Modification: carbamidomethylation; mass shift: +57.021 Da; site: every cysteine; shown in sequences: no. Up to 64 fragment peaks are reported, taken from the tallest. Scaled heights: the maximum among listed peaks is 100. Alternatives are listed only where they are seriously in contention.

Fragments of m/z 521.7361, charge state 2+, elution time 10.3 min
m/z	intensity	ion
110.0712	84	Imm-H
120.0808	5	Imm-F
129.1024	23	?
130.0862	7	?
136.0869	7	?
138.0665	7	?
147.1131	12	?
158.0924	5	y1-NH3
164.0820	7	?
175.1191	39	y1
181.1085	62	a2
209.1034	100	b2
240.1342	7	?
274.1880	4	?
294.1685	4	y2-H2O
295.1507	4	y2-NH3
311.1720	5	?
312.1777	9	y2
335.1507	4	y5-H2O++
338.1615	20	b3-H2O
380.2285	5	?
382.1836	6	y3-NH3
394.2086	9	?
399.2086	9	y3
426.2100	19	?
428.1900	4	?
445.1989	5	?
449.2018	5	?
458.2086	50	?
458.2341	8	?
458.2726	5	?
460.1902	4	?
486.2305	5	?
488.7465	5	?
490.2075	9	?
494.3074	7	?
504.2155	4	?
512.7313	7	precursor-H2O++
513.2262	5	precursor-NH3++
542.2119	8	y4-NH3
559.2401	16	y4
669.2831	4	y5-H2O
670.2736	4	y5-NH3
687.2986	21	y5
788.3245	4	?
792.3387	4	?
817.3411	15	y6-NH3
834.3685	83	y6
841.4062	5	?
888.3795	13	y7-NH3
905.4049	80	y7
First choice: HAFQCSHR (confidence 99%)
Molecular formula: C43H63N17O12S
Calculated mass: 1041.4563 Da
Precursor error: +1.3 ppm
Share of listed intensity explained: 72%
Source protein: Phenazine biosynthesis-like domain-containing protein (PBLD, P30039)
Protein's organism: Homo sapiens
Observed mass: 1041.458 Da

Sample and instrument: In terms of species, the sample is from Homo sapiens. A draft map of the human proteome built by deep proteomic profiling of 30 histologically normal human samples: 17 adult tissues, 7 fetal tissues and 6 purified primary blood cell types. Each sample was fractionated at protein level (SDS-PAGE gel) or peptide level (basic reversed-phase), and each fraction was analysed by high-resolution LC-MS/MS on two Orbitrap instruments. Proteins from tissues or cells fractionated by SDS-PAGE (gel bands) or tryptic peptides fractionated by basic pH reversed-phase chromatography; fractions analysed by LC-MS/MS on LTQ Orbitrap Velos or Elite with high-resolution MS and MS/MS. Sample conditions: clinical group: histologically normal; time: adult; material: kidney; extract: SDS-PAGE gel protein fractionation; method: gel fractionation, LTQ Orbitrap Elite; fraction: 26. Tandem mass spectra were obtained by HCD.